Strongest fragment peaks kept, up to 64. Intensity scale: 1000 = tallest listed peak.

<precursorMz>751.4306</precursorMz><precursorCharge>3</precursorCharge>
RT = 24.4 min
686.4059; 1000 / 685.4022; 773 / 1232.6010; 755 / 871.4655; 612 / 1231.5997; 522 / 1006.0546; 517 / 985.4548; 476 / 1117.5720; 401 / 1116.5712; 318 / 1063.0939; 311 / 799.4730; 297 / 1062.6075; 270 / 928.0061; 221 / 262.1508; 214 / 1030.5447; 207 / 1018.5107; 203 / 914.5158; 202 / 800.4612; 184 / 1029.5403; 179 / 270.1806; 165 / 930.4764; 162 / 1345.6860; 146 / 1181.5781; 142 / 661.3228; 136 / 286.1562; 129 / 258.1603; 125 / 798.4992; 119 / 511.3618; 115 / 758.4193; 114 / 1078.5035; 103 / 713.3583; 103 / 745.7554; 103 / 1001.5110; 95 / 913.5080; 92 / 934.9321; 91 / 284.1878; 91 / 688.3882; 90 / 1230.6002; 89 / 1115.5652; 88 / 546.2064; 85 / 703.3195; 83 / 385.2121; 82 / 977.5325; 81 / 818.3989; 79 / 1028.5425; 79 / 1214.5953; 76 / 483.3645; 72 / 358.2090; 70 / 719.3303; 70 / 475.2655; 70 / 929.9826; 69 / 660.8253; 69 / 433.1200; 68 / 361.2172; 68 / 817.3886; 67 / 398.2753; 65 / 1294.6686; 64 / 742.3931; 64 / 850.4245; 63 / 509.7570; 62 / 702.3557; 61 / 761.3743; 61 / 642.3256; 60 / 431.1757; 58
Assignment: KLGVIPETRPSVYEPVQIAR [highly likely, 85%]
Calculated mass: 2251.2689 Da | Error: +0.5 ppm | Intensity explained: 19% | Taxon: Myxococcus xanthus | Precursor neutral mass: 2251.270 Da
Identified fragments:
398.2753 b4
483.3645 a5
511.3618 b5
745.7554 prec-NH3 3+
758.4193 y13 2+
871.4655 y15 2+
928.0061 y16 2+
977.5325 y17 2+
1006.0546 y18 2+
1062.6075 y19 2+

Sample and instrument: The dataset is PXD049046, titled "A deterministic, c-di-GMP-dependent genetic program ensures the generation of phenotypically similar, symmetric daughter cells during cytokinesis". The biological material was derived from Myxococcus xanthus. Conditions of this sample: material: cells; treatment: biotin 100 µM and cephalexin 35 µg/ml; time: 4 h; medium: 1% CTT liquid medium; extract: streptavidin enrichment of biotinylated proteins, on-bead tryptic digest. The digesting enzyme was trypsin. The instrument was Orbitrap Exploris 480, and the fragmentation method was HCD.